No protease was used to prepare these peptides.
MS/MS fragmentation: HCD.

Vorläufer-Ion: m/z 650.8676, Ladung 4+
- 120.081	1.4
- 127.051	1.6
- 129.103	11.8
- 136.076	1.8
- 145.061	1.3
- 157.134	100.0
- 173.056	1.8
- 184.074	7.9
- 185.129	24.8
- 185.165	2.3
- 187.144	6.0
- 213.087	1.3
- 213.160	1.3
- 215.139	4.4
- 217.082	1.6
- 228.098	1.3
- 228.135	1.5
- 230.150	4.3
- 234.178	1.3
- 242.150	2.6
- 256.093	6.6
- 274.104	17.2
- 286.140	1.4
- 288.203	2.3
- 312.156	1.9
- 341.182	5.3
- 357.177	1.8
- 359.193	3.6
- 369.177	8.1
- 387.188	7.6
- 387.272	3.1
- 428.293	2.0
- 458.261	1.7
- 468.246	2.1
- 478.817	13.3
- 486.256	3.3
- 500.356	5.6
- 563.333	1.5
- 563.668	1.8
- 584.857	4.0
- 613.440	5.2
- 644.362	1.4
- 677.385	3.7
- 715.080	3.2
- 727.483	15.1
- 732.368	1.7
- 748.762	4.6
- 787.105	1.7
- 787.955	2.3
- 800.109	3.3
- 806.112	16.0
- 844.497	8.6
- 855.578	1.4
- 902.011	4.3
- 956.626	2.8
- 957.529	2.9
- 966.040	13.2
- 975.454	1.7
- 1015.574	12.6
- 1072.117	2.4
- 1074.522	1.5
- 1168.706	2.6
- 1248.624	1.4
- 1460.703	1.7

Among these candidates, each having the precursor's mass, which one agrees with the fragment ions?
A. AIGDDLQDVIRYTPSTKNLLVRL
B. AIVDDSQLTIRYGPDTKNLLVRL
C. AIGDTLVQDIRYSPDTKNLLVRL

C (AIGDTLVQDIRYSPDTKNLLVRL). Matched b and y ions stand at 15 for A, 13 for B and 27 for C.

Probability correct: 99%
Ions assigned: 136.08 -> immonium Y, 145.06 -> GD-CO internal, 157.13 -> a2, 173.06 -> GD internal, 185.13 -> b2, 185.17 -> LV-CO internal, 187.14 -> TL-CO internal, 213.09 -> PD internal, 213.16 -> LV internal, 215.14 -> TL internal, 217.08 -> DT internal, 228.14 -> VQ internal, 230.15 -> TK internal, 242.15 -> b3, 256.09 -> GDT-H2O internal, 274.10 -> GDT internal, 286.14 -> IGD internal, 288.20 -> y2, 357.18 -> b4, 387.19 -> IGDT internal, 387.27 -> y3, 428.29 -> y7++, 478.82 -> y8++, 500.36 -> y4, 563.33 -> y14+++, 563.67 -> y14+++ iso1, 584.86 -> y10++, 613.44 -> y5, 644.36 -> y16+++, 677.39 -> y17+++, 715.08 -> y18+++, 727.48 -> y6, 748.76 -> y19+++, 787.11 -> y20+++, 787.96 -> y13++, 806.11 -> y21+++, 844.50 -> y14++, 855.58 -> y7, 902.01 -> y15++, 956.63 -> y8, 957.53 -> y16-NH3++, 966.04 -> y16++, 1015.57 -> y17++, 1072.12 -> y18++, 1168.71 -> y10